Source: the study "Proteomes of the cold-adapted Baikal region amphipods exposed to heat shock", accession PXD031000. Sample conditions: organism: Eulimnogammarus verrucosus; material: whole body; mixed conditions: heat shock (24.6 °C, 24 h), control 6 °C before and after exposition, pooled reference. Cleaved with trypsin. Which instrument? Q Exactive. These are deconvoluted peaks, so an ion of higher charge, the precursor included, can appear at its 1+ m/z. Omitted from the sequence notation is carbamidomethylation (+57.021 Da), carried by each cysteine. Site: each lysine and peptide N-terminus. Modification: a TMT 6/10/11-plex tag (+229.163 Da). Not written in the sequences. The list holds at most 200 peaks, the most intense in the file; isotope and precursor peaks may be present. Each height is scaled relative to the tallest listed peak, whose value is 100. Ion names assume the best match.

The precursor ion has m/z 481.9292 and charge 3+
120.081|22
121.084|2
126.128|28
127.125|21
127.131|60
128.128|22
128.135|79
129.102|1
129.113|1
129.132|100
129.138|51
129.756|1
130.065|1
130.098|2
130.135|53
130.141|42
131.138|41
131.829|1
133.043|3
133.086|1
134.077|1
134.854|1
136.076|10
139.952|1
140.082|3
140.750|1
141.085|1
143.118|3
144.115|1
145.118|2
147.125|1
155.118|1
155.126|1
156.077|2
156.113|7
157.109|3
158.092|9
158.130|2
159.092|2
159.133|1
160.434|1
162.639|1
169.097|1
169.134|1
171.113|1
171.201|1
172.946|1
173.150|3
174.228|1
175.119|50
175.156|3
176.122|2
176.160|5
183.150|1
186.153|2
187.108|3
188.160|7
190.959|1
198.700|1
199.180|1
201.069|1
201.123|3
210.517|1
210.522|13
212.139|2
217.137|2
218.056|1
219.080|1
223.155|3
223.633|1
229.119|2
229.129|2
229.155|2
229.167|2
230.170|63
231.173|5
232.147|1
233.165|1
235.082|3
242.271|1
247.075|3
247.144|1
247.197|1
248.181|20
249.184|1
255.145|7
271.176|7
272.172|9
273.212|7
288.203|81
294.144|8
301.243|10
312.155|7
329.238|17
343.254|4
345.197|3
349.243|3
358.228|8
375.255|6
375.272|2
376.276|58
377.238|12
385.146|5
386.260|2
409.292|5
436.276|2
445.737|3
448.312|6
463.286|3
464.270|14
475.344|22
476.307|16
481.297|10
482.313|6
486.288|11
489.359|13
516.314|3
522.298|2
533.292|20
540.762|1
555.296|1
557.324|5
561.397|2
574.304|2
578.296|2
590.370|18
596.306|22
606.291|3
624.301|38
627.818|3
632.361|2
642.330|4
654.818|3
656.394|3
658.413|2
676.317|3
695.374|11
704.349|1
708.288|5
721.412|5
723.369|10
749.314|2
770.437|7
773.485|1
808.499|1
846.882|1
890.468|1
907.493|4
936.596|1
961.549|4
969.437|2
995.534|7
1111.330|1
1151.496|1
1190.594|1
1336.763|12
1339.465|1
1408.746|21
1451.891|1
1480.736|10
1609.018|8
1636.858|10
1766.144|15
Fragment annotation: 376.276 -> y1; 475.344 -> y2; 590.370 -> y3; 721.412 -> y4; 377.238 -> b1; 464.270 -> b2; 624.301 -> b3; 723.369 -> b4; 969.437 -> b6; 606.291 -> b3-H2O; 349.243 -> a1; 436.276 -> a2; 596.306 -> a3; 695.374 -> a4; 120.081 -> imm(F); 133.043 -> imm(C(cam)); 230.170 -> whole tag; 126.128 -> tag reporter; 127.125 -> tag reporter; 127.131 -> tag reporter; 128.128 -> tag reporter; 128.135 -> tag reporter; 129.132 -> tag reporter; 129.138 -> tag reporter; 130.135 -> tag reporter; 130.141 -> tag reporter; 131.138 -> tag reporter; 121.084 -> imm(F)+i; 231.173 -> whole tag+i
Candidate peptides: {"FSCVMDVK": "99%"}
Modified residues: only the fixed ones | Molecular formula: C58[13C]8H108N12[15N]2O17S2 | Precursor error: -0.7 ppm | Explained intensity: 56% | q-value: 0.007